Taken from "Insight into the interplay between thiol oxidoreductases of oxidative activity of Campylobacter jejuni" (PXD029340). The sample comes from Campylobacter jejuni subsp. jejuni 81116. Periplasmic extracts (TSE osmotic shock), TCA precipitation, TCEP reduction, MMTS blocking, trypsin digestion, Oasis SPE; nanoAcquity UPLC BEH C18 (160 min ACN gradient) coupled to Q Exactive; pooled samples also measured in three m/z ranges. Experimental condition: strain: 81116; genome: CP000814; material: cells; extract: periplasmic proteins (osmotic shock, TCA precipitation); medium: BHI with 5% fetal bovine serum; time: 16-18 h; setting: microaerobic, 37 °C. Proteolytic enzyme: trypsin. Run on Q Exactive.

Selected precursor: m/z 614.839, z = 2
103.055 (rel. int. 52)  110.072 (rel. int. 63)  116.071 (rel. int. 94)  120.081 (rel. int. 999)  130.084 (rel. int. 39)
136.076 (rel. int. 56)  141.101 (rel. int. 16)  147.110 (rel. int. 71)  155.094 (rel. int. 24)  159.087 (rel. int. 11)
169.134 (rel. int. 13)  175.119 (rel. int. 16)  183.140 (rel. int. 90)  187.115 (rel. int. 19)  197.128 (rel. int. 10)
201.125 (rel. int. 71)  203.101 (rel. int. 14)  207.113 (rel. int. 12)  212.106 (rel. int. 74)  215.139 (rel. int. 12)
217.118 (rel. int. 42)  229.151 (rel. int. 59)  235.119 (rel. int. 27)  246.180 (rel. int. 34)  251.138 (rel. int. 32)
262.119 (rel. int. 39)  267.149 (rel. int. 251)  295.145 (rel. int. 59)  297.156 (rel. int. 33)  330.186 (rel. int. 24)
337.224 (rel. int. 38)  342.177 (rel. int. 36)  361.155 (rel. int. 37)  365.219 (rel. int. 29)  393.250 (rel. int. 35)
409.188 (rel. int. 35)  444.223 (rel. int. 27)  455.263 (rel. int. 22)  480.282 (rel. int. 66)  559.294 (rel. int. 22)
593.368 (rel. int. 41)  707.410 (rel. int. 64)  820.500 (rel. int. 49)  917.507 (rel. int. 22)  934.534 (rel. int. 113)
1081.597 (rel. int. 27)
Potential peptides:
1. FFNLNLSFVK (confidence 99%)
Formula: C61H89N13O14; Theoretical neutral mass: 1227.6652 Da; Intensity explained: 71%; Backbone bonds with an ion: 9 of 9; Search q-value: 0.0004; Taxon: Campylobacter jejuni; Residues whose order the peaks leave open: none
Interpreted peaks:
120.081  imm(F)
267.149  a2+
934.534  y8+
201.125  LS internal
147.110  y1+
480.282  y4+
707.410  y6+
229.151  y2-NH3+
295.145  b2+
820.500  y7+
593.368  y5+
262.119  FN internal
130.084  y1-NH3+
342.177  NLN internal
409.188  b3+
393.250  y3+
246.180  y2+
1081.597  y9+
917.507  y8-NH3+
455.263  NLNL internal